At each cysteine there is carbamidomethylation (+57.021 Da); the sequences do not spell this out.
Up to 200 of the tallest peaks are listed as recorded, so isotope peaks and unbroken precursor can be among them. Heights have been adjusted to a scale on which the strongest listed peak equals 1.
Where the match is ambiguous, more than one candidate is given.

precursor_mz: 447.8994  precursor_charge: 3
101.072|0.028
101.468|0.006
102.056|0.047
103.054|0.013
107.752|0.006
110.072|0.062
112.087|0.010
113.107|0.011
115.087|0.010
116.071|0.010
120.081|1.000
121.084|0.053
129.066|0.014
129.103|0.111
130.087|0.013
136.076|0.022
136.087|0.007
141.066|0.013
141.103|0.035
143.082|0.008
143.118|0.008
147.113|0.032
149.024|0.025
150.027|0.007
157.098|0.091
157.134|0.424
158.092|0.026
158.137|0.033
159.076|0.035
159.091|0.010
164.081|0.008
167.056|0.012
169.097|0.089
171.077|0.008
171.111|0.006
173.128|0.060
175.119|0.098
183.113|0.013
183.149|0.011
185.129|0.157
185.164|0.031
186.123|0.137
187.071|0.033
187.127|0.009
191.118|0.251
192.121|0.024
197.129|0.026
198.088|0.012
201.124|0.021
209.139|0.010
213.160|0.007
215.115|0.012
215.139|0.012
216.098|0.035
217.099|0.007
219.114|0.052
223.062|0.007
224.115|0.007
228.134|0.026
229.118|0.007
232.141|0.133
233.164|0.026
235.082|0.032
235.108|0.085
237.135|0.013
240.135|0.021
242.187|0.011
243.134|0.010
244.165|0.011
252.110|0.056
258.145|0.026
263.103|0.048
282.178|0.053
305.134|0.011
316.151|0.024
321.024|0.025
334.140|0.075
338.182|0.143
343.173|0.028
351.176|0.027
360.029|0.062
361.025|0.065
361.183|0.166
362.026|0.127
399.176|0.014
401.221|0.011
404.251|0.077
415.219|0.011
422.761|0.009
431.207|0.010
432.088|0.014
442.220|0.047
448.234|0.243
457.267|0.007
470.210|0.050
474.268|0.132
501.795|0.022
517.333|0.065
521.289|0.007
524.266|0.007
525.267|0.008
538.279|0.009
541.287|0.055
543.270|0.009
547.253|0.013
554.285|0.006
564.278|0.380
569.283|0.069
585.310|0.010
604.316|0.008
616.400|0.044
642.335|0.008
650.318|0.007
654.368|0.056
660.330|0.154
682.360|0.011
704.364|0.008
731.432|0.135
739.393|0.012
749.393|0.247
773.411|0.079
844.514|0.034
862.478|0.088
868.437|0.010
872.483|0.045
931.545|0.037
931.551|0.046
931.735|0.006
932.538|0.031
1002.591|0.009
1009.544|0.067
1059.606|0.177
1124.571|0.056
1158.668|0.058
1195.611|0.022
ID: AFNHVLGELEGR - 90%
Mods: none | Chemical formula: C59H92N18O18 | Precursor error: -5.5 ppm | Measured neutral mass: 1340.676 Da | Specificity: one end was not made by the enzyme
Annotated peaks: 102.056 Imm-E, 110.072 Imm-H, 112.087 Imm-R-NH3, 120.081 Imm-F, 121.084 Imm-F isotope, 158.092 y1-NH3, 175.119 y1, 191.118 a2, 192.121 a2 isotope, 215.115 y2-NH3, 219.114 b2, 232.141 y2, 343.173 y3-H2O, 351.176 internal NHV, 361.183 y3, 399.176 internal FNH, 442.220 a4, 470.210 b4, 474.268 y4, 541.287 a5, 569.283 b5, 654.368 a6, 660.330 y6, 682.360 b6, 739.393 b7, 773.411 y7, 868.437 b8, 872.483 y8, 1009.544 y9

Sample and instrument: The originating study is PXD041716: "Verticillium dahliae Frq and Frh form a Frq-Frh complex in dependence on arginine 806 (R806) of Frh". The sample was taken from Verticillium dahliae JR2. Sample details: strain: JR2; material: mycelium; medium: simulated xylem medium; time: 2 days; extract: GFP pull-down eluate. Digestion protease: trypsin. The mass spectrometer used for acquisition was Q Exactive HF. The software merged each recognised isotope cluster into one peak at charge 1.